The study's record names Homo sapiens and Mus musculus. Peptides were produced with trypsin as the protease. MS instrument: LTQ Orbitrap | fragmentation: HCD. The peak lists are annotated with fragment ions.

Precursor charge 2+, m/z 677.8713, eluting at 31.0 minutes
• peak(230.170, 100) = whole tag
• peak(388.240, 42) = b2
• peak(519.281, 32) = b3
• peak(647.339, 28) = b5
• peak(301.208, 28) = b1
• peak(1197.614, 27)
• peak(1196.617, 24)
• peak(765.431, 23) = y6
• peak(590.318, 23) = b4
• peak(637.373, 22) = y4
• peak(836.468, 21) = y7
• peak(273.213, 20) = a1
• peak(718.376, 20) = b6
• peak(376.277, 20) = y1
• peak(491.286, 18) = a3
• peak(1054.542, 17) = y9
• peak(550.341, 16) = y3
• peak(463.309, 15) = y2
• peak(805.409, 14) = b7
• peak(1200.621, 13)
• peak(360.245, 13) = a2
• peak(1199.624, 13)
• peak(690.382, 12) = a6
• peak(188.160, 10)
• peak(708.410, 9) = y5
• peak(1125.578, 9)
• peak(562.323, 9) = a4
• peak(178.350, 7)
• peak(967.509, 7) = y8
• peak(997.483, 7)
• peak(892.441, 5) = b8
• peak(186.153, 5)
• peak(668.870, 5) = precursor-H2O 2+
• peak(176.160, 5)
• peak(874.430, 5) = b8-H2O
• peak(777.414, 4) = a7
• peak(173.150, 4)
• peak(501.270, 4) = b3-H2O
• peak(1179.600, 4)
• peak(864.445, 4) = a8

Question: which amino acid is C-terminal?
Residue: lysine (K).

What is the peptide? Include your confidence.
[TMT6plex]-ASMAGASSSK[TMT6plex] (very strong)

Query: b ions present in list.
b1, b2, b3, b4, b5, b6, b7 and b8.

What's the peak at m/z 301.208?
m/z 301.208 = b1; the first residue (A), charge 1+.

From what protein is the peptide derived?
Treacle protein (TCOF1, Q13428, Homo sapiens), residues 1035 to 1044.

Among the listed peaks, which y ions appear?
y1, y2, y3, y4, y5, y6, y7, y8 and y9.